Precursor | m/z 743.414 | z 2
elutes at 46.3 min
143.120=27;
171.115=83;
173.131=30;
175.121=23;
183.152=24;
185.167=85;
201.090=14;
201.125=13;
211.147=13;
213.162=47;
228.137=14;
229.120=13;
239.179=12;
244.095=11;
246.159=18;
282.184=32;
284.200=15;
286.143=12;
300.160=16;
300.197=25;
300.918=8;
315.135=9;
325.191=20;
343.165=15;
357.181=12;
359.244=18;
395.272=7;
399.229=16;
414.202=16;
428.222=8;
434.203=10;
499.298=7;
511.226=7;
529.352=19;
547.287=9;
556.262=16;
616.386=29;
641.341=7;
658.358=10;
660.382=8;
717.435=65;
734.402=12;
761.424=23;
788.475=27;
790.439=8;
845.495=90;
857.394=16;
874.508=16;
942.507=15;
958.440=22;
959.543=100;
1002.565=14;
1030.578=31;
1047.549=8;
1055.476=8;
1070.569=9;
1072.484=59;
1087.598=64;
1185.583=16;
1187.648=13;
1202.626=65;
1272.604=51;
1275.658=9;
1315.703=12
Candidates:
* VALDGANGATSGLLAR 99%
PTMs: none
Theoretical neutral mass: 1484.7947 Da
Bond coverage: 13 of 15
Order not shown by the fragments: V1-A2, G12-L13
Peak annotations:
- y1, 175.12
- y2, 246.16
- y3, 359.24
- y5, 529.35
- y6, 616.39
- y7, 717.44
- y8, 788.48
- y9, 845.50
- y10, 959.54
- y11, 1030.58
- y12, 1087.60
- y13, 1202.63
- y14, 1315.70
- y14++, 658.36
- b2, 171.12
- b3, 284.20
- b4, 399.23
- y10-NH3, 942.51
- y12-NH3, 1070.57
- a2, 143.12
- prec-H2O++, 734.40
- internal LD-CO, 201.13
- internal LD, 229.12
- internal DGA, 244.10
- internal LDG, 286.14
Further peaks fit a co-eluting peptide: EAVGQQITLIDSGR [z=2] - b2 201.09, b3 300.16, b4 357.18, y4 434.20, y5 547.29, y7 761.42, y8 874.51, y9 1002.57, y11 1187.65

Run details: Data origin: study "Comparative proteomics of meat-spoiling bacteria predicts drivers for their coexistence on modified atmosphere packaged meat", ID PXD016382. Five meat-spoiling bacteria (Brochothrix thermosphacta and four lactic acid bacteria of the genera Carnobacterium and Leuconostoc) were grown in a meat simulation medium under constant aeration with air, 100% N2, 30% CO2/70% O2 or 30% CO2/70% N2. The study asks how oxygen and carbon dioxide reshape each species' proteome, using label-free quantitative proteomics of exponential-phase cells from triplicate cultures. Recorded for this sample: material: bacterial cells; medium: meat simulation medium; time: exponential growth phase. Digestion was done with trypsin. Instrument and fragmentation method: Q Exactive HF-X, HCD.